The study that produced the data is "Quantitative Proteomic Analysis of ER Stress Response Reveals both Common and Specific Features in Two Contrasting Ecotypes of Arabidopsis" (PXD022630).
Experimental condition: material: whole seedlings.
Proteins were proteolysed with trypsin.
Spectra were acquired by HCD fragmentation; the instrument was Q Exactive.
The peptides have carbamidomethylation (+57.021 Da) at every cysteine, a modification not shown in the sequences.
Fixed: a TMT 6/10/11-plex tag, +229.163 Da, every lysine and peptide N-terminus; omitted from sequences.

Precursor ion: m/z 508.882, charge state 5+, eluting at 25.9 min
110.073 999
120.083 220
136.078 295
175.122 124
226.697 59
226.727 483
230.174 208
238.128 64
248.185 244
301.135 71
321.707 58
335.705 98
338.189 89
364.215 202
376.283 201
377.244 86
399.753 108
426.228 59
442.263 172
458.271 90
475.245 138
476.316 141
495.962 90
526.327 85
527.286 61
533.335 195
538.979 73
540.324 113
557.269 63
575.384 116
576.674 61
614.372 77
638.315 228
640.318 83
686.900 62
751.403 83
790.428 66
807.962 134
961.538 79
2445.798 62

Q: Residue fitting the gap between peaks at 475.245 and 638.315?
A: The match is tyrosine (Y): gap 163.070, residue mass 163.063.

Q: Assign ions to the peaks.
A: 110.073: imm(H); 136.078: imm(Y); 638.315: y4; 120.083: imm(F); 230.174: intact tag; 364.215: b5(2+); 533.335: b3; 442.263: b7(2+); 476.316: b2; 475.245: y3; 175.122: y1; 540.324: b9(2+); 335.705: b4(2+); 338.189: y2; 377.244: b1; 751.403: y5; 961.538: y7; 301.135: internal YH; 790.428: b13(2+); 238.128: y3(2+); 527.286: b13(3+)

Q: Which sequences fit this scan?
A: FVGHGVGPVFHSEPLIYHYR 99%

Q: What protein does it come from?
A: Methionine aminopeptidase 1B, chloroplastic (MAP1B, Q9FV52), residues 287 to 306 (shared; other genes: 4).

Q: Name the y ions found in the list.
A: y1, y2, y3, y4, y5 and y7.